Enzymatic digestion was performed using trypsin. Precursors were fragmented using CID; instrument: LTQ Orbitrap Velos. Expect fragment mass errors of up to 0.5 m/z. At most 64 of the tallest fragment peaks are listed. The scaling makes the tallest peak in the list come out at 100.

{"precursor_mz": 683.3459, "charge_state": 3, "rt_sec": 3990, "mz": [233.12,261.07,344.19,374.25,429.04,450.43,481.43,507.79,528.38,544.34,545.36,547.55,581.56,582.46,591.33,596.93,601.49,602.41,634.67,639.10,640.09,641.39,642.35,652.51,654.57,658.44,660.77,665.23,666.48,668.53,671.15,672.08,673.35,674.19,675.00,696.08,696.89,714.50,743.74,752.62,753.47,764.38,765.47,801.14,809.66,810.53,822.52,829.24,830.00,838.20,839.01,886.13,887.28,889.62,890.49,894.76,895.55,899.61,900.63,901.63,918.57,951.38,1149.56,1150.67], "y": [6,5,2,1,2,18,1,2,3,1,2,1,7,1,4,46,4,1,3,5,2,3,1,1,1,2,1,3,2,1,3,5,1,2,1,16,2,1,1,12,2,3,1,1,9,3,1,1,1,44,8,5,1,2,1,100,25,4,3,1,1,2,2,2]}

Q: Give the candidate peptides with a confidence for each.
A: FILGNLNDFDPDADRLGR
Est. probability: 0.99

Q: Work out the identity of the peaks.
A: 899.61 y8, 450.43 y8++, 581.56 y10++, 639.10 y11++, 696.08 y12++, 752.62 y13++, 809.66 y14++, 838.20 y15++, 894.76 y16++, 596.93 y16+++, 634.67 y17+++, 261.07 b2, 658.44 b6, 1149.56 b10, 528.38 b5-NH3, 641.39 b6-NH3, 233.12 a2, 642.35 b6-NH3 13C, 900.63 y8 13C, 1150.67 b10 13C

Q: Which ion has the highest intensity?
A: That peak, m/z 894.76, is y16++: the last 16 residues (LGNLNDFDPDADRLGR), charge 2+.

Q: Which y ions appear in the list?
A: y8, y10, y11, y12, y13, y14, y15, y16 and y17.

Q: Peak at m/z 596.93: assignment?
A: m/z 596.93 is identified as y16+++, representing the last 16 residues (LGNLNDFDPDADRLGR), charge 3+.

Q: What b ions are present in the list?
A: b2, b6 and b10.